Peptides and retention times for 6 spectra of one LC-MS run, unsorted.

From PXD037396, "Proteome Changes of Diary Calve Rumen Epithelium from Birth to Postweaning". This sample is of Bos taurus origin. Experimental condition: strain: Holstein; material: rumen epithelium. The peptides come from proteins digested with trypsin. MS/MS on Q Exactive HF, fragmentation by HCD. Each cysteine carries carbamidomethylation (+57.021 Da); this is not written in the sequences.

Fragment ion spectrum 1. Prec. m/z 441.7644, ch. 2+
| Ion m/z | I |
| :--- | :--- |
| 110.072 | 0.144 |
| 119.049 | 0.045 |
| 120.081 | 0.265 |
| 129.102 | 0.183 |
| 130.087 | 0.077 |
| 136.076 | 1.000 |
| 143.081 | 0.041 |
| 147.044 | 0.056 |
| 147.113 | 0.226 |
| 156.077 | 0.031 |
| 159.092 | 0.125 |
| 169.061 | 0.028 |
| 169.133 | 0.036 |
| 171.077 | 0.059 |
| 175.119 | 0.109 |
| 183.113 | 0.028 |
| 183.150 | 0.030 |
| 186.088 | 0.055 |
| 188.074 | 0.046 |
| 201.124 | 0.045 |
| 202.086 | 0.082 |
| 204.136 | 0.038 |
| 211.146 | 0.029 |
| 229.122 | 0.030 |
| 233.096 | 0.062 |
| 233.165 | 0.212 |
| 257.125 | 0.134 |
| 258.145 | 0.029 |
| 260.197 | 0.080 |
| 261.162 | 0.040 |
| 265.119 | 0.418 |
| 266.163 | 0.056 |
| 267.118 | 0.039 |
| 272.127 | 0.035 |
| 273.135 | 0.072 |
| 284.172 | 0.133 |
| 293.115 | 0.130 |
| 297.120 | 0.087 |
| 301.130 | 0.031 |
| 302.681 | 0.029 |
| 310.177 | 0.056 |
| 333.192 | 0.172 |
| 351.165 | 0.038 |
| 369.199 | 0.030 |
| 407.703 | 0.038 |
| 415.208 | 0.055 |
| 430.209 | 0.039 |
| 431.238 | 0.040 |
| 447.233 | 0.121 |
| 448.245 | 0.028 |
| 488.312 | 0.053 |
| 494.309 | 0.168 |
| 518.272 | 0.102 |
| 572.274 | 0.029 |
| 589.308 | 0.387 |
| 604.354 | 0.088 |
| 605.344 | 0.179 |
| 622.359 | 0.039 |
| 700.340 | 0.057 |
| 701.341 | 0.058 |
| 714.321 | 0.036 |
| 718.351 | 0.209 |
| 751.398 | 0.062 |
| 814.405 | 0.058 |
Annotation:
- imm(H), 110.072
- imm(F), 120.081
- y1-H2O, 129.102
- y1-NH3, 130.087
- y1, 147.113
- a2, 233.165
- b2, 261.162
- y2-H2O, 266.163
- y2, 284.172
- y4, 494.309
- y5-NH3, 605.344
Top hit: FLQPIHK
Match confidence: 95%
Likely also present: YEAANWK (2+), giving b2 293.115, y2 333.192, y3 447.233, y4 518.272, y5 589.308, y6 718.351
tR = 15.8 min

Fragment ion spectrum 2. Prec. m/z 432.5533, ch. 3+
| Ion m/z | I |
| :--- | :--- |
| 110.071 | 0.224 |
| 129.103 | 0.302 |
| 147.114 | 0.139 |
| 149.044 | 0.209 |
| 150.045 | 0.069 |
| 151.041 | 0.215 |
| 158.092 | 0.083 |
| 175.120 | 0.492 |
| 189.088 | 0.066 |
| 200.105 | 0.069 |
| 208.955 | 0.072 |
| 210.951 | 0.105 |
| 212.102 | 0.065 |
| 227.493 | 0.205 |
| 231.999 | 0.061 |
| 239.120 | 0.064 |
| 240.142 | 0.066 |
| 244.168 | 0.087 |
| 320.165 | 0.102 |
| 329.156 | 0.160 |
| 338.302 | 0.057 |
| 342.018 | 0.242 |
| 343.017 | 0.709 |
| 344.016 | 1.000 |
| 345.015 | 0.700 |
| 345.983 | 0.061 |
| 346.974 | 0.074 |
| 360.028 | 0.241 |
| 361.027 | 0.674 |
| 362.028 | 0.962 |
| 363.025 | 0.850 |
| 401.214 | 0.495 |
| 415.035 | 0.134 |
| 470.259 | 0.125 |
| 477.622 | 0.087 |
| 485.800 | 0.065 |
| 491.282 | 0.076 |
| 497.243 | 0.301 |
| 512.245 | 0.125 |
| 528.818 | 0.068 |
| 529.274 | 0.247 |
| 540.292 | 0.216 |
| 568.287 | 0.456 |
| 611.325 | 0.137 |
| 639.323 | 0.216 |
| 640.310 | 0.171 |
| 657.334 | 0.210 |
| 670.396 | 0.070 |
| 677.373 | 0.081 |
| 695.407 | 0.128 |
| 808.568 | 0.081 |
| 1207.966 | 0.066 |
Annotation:
- y1-NH3, 158.092
- y1, 175.120
- b7^2, 320.165
- b3, 329.156
- y3, 401.214
- b5, 497.243
- y4-NH3, 512.245
- y4, 529.274
- a6, 540.292
- b6, 568.287
- a7, 611.325
- b7, 639.323
- y5-NH3, 640.310
- y5, 657.334
Top hit: RDGPAAAQQPER
Match confidence: 99%
tR = 7.7 min

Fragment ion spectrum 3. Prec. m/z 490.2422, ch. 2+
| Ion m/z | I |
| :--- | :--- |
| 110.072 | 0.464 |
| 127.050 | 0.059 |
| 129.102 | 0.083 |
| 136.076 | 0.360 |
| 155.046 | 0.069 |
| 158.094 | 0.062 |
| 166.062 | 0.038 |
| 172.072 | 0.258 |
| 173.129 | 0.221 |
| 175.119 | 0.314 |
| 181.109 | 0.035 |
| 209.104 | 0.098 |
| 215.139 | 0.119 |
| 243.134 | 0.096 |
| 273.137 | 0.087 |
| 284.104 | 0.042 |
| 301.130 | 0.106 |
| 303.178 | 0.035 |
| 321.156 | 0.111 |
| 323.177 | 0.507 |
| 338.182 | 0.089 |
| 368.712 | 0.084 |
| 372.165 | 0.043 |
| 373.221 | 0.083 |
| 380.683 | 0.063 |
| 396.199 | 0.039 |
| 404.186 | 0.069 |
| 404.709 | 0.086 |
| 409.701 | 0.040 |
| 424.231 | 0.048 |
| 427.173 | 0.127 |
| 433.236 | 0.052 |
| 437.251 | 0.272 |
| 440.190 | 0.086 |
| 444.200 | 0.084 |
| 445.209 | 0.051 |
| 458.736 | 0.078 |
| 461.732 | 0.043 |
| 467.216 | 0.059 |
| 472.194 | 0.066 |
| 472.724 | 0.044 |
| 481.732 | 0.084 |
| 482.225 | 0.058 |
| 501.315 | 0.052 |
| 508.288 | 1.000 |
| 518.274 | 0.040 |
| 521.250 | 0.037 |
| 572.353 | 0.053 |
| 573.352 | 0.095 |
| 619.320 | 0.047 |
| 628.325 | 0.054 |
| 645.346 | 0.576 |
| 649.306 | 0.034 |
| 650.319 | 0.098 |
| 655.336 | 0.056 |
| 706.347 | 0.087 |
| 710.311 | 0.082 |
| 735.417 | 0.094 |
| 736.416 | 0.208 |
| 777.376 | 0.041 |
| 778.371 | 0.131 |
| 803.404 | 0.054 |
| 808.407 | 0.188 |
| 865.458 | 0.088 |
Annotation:
- imm(H), 110.072
- imm(Y), 136.076
- b2-NH3, 155.046
- y1-NH3, 158.094
- b2, 172.072
- y1, 175.119
- internal-HA-CO, 181.109
- internal-HA, 209.104
- internal-YH-CO, 273.137
- internal-YH, 301.130
- y2-NH3, 321.156
- y5^2, 323.177
- y2, 338.182
- internal-YHA, 372.165
- y6-NH3^2, 396.199
- y6^2, 404.709
- y3, 437.251
- a4, 444.200
- y7^2, 461.732
- b4, 472.194
- p-NH3^2, 481.732
- y4, 508.288
- y5-NH3, 628.325
- y5, 645.346
- y6, 808.407
Top hit: GNYHAVYR
Match confidence: 99%
Likely also present: IEYAKPTR (2+), giving b2 243.134, y3 373.221, y4 501.315, y5 572.353, y6 735.417
tR = 9.3 min

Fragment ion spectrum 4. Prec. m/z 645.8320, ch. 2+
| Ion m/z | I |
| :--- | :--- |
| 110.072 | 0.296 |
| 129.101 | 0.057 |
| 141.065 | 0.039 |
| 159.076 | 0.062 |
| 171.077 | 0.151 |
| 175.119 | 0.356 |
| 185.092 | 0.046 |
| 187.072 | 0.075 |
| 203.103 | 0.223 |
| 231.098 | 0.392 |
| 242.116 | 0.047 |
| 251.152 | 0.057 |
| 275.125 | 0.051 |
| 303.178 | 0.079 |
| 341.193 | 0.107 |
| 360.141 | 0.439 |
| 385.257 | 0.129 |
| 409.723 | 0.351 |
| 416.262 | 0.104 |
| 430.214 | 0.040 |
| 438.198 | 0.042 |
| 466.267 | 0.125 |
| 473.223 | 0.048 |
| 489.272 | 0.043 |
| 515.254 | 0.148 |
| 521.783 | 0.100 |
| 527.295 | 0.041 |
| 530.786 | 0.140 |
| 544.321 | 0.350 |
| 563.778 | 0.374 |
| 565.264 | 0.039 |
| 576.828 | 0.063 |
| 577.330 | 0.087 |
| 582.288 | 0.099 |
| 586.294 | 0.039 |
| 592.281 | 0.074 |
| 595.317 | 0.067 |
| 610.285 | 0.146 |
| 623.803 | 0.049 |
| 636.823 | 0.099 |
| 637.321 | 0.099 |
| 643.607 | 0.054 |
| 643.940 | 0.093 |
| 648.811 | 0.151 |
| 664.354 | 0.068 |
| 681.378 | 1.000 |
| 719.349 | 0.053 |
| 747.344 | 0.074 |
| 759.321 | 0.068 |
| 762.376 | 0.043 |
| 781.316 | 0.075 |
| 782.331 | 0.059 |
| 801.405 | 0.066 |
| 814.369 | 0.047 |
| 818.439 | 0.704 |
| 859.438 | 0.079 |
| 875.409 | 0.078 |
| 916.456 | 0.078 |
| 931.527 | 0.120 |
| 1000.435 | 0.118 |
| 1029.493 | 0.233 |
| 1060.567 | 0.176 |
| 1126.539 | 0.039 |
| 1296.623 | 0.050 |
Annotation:
- imm(H), 110.072
- y1, 175.119
- a2, 203.103
- b2, 231.098
- internal-IH, 251.152
- internal-HH, 275.125
- y2, 303.178
- y5^2, 341.193
- b3, 360.141
- y6^2, 409.723
- y3, 416.262
- y7^2, 466.267
- b4, 473.223
- y8-H2O^2, 521.783
- y4-NH3, 527.295
- y8^2, 530.786
- y4, 544.321
- a5, 582.288
- b5, 610.285
- p-H2O^2, 636.823
- p-NH3^2, 637.321
- y5-NH3, 664.354
- y5, 681.378
- a6, 719.349
- b6, 747.344
- y6-NH3, 801.405
- y6, 818.439
- b7, 875.409
- y7, 931.527
- y8, 1060.567
Top hit: TEEIHHQLQR
Match confidence: 99%
tR = 8.0 min

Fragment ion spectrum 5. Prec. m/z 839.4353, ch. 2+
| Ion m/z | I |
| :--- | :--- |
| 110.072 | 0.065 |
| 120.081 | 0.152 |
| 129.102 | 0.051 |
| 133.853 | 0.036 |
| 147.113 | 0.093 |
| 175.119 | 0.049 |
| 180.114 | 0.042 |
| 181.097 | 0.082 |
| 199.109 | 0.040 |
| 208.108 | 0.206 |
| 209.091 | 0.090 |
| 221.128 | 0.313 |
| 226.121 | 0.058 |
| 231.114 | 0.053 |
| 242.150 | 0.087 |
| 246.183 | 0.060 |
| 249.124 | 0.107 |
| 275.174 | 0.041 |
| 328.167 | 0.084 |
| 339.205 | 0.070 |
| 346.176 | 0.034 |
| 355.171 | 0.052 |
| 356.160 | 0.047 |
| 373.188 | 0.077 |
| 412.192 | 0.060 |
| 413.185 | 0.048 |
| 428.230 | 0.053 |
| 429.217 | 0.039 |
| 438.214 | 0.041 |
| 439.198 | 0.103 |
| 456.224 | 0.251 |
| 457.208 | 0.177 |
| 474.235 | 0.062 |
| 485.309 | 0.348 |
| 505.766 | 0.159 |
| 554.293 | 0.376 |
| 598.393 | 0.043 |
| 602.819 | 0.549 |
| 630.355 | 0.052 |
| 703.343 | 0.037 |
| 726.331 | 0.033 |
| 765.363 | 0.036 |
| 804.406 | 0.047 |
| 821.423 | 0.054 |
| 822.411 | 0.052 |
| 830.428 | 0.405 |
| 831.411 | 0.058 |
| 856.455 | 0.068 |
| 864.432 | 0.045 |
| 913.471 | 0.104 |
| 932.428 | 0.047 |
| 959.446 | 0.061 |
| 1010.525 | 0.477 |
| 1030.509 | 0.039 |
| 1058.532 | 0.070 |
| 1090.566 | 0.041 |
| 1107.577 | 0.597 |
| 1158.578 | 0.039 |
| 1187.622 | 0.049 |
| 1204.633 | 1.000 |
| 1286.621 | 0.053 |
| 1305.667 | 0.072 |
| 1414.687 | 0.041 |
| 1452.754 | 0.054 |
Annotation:
- imm(F), 120.081
- y1-H2O, 129.102
- y1, 147.113
- internal-TP-H2O, 181.097
- internal-TP, 199.109
- b2-H2O, 208.108
- b2-NH3, 209.091
- internal-FT-CO, 221.128
- b2, 226.121
- internal-FT-H2O, 231.114
- y2, 246.183
- internal-FT, 249.124
- internal-PFT-H2O, 328.167
- internal-PFT, 346.176
- b3-H2O, 355.171
- b3-NH3, 356.160
- b3, 373.188
- b4-H2O, 456.224
- b4-NH3, 457.208
- b4, 474.235
- y9^2, 505.766
- y10^2, 554.293
- y11^2, 602.819
- y5, 630.355
- b8-H2O, 804.406
- b8, 822.411
- p-H2O^2, 830.428
- y7, 856.455
- y8, 913.471
- y9, 1010.525
- b10-H2O, 1030.509
- y10-NH3, 1090.566
- y10, 1107.577
- b11-H2O, 1158.578
- y11-NH3, 1187.622
- y11, 1204.633
- b12-H2O, 1286.621
- y12, 1305.667
- b13-H2O, 1414.687
- y13, 1452.754
Top hit: QPFTPPPGPEQQQVK
Match confidence: 99%
tR = 25.3 min

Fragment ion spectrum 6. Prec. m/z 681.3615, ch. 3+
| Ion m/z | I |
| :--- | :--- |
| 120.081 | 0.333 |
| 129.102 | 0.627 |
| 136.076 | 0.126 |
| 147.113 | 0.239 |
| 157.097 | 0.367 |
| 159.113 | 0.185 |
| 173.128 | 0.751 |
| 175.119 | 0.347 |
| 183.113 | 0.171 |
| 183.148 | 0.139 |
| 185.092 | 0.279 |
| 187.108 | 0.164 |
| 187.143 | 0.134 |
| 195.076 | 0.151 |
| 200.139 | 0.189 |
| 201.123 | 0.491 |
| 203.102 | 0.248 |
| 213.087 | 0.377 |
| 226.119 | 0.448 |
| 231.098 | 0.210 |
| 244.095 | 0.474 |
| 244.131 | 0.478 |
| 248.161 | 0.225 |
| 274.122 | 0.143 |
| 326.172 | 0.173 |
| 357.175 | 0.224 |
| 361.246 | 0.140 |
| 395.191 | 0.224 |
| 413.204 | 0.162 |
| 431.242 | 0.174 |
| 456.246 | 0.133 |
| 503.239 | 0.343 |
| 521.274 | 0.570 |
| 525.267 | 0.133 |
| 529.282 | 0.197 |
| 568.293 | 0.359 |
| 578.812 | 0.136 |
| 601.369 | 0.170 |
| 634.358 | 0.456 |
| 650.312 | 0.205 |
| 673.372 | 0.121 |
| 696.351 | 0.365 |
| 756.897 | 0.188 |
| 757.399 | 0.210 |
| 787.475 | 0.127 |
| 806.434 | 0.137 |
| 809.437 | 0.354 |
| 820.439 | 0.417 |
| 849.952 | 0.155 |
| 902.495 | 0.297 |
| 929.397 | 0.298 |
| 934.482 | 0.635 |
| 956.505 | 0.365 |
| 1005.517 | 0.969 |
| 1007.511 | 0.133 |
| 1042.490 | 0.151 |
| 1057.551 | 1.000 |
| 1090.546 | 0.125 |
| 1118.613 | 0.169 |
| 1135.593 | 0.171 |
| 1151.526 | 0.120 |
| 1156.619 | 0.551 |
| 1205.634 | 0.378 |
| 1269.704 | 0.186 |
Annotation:
- imm(F), 120.081
- y1, 175.119
- a2, 203.102
- b2-H2O, 213.087
- b2, 231.098
- b3-H2O, 326.172
- internal-DQL, 357.175
- b4-H2O, 413.204
- y3, 431.242
- internal-VDQL, 456.246
- y8^2, 529.282
- y4, 568.293
- y9^2, 578.812
- y5, 696.351
- y12^2, 756.897
- y12^2 iso1, 757.399
- y6, 809.437
- y14^2, 849.952
- b16^2, 934.482
- y7, 956.505
- y8, 1057.551
- y9, 1156.619
- y10, 1269.704
Top hit: ETLSVDQLVTFLQHQQR
Match confidence: 99%
tR = 54.0 min